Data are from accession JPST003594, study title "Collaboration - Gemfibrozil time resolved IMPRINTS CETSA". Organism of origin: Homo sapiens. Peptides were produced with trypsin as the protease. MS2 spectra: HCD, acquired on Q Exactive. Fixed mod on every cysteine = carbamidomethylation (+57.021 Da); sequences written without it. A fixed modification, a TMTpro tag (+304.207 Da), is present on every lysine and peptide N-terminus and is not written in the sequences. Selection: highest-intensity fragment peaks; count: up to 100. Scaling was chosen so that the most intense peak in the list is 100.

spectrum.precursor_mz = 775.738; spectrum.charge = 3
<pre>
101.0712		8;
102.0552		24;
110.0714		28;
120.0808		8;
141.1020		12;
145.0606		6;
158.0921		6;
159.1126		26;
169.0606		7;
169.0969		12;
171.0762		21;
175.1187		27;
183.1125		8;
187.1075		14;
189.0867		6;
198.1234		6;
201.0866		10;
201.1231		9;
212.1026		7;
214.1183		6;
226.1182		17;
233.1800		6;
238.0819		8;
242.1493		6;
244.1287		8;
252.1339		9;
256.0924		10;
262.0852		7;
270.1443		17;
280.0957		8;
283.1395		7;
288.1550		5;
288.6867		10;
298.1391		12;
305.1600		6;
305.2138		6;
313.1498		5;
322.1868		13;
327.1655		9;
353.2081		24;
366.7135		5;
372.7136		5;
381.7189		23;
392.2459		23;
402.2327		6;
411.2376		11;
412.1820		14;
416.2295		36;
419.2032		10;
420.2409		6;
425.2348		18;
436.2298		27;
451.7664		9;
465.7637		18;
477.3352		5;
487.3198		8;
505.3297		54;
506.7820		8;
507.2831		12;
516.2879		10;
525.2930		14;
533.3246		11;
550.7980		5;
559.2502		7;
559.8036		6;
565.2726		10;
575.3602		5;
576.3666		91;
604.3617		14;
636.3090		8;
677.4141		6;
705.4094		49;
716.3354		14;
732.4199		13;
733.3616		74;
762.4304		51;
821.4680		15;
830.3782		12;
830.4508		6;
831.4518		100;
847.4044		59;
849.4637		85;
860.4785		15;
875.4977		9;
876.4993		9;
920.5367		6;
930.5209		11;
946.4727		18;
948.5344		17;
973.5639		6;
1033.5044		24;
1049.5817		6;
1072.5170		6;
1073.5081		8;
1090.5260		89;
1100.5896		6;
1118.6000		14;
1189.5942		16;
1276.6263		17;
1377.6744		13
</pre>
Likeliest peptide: SLAEGSVTSVGSVNPAENFR - 99%
Formula: C93[13C]7H162N26[15N]2O35
Monoisotopic mass: 2324.1933 Da
Intensity explained: 74%
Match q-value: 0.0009
Taxon: Homo sapiens
Precursor neutral mass: 2324.192 Da
Order not shown by the fragments: none
Marked peaks: 831.4518 -> b6-H2O+; 576.3666 -> b3+; 1090.5260 -> y10+; 849.4637 -> b6+; 733.3616 -> y6+; 847.4044 -> y7+; 505.3297 -> b2+; 762.4304 -> b5+; 705.4094 -> b4+; 436.2298 -> y3+; 175.1187 -> y1+; 159.1126 -> internal SV-CO; 102.0552 -> imm E; 1033.5044 -> y9+; 392.2459 -> b1+; 171.0762 -> internal TS-H2O; 946.4727 -> y8+; 948.5344 -> b7+; 1276.6263 -> y12+; 270.1443 -> internal SVT-H2O; 226.1182 -> internal GSV-H2O; 1189.5942 -> y11+; 821.4680 -> a6+; 716.3354 -> y6-NH3+; 1118.6000 -> b9-H2O+; 412.1820 -> internal NPAE; 187.1075 -> internal SV; 322.1868 -> y2+; 1377.6744 -> y13+; 141.1020 -> internal PA-CO; 830.3782 -> y7-NH3+; 298.1391 -> internal PAE; 169.0969 -> internal PA; 930.5209 -> b7-H2O+; 201.0866 -> internal AE; 565.2726 -> y4+; 419.2032 -> y3-NH3+; 201.1231 -> internal VT; 487.3198 -> b2-H2O+; 120.0808 -> imm F; 183.1125 -> internal VT-H2O; 1073.5081 -> y10-NH3+; 636.3090 -> y5+; 244.1287 -> internal GSV; 283.1395 -> y4++; 212.1026 -> internal NP; 559.2502 -> internal PAENF; 1049.5817 -> b8+; 920.5367 -> a7+; 305.2138 -> intact tag; 677.4141 -> a4+; 1072.5170 -> y10-H2O+; 305.1600 -> y2-NH3+; 158.0921 -> y1-NH3+; 145.0606 -> internal GS; 214.1183 -> internal VN; 189.0867 -> internal TS; 477.3352 -> a2+; 288.1550 -> internal SVT